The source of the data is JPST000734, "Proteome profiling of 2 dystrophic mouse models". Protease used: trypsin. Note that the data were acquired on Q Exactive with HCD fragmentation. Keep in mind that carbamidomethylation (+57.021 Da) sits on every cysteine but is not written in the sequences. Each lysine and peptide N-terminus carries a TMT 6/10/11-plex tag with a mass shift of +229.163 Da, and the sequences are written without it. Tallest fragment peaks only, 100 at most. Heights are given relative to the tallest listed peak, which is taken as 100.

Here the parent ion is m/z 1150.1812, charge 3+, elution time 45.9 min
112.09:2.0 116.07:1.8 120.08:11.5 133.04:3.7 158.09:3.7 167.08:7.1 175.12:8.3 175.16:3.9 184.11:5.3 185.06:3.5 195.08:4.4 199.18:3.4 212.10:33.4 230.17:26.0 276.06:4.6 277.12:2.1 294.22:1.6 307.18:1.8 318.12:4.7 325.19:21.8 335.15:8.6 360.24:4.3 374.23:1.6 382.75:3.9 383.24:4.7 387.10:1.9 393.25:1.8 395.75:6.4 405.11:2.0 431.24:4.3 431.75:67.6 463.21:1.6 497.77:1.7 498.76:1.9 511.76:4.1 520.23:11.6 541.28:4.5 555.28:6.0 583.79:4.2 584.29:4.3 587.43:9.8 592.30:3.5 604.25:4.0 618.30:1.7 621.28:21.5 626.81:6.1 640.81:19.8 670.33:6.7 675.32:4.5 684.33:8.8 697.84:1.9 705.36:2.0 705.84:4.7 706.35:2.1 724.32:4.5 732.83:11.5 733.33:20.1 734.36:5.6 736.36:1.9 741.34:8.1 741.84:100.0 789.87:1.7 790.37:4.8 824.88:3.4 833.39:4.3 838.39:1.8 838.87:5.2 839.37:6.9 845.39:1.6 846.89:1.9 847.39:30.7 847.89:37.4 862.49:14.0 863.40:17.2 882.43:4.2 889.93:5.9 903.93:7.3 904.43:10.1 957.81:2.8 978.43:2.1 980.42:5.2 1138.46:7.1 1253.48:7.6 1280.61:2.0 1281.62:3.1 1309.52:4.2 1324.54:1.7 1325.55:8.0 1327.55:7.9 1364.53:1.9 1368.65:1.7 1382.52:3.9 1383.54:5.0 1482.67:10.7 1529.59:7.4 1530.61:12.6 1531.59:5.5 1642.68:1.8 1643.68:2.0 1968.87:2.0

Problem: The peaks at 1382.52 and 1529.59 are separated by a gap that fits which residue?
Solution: The match is phenylalanine (F): gap 147.07, residue mass 147.07.

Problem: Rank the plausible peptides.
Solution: KCDCSGNSDPNLIFEDCDEITGQCR
Conf.: secure, 99%

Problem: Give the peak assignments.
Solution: 112.09 (immonium R-NH3), 120.08 (immonium F), 133.04 (immonium C(cam)), 158.09 (y1-NH3), 175.12 (y1), 184.11 (int PN-CO), 212.10 (int PN), 230.17 (cleaved tag), 276.06 (int CD), 277.12 (int FE), 294.22 (b1++), 318.12 (y2-NH3), 325.19 (int PNL), 335.15 (y2), 374.23 (b2++), 387.10 (int EDC-H2O), 405.11 (int EDC), 431.75 (b3++), 463.21 (y3), 511.76 (b4++), 520.23 (y4), 555.28 (b5++), 583.79 (b6++), 584.29 (b6++ iso1), 587.43 (b1), 604.25 (y5-NH3), 621.28 (y5), 640.81 (b7++), 675.32 (b8-H2O++), 684.33 (b8++), 732.83 (b9-H2O++), 733.33 (b9-NH3++), 734.36 (y6), 741.84 (b9++), 790.37 (b10++), 838.39 (b11-H2O++), 838.87 (b11-NH3++), 839.37 (b11-NH3++ iso1), 845.39 (y7-H2O), 847.39 (b11++), 847.89 (b11++ iso1), 862.49 (b3), 863.40 (y7), 903.93 (b12++), 904.43 (b12++ iso1), 978.43 (y8), 1138.46 (y9), 1253.48 (y10), 1280.61 (b7), 1281.62 (b7 iso1), 1364.53 (y11-H2O), 1382.52 (y11), 1482.67 (b9), 1529.59 (y12), 1642.68 (y13), 1643.68 (y13 iso1)

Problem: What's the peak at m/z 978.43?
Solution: That's y8 at m/z 978.43, in other words the last 8 residues (DEITGQCR), charge 1+.

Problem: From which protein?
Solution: Laminin subunit alpha-4 (Lama4, P97927), residues 186 to 210.

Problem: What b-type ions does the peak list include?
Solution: b1, b2, b3, b4, b5, b6, b7, b8, b9, b10, b11 and b12.

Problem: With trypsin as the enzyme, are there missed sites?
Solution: 1 missed: after K1.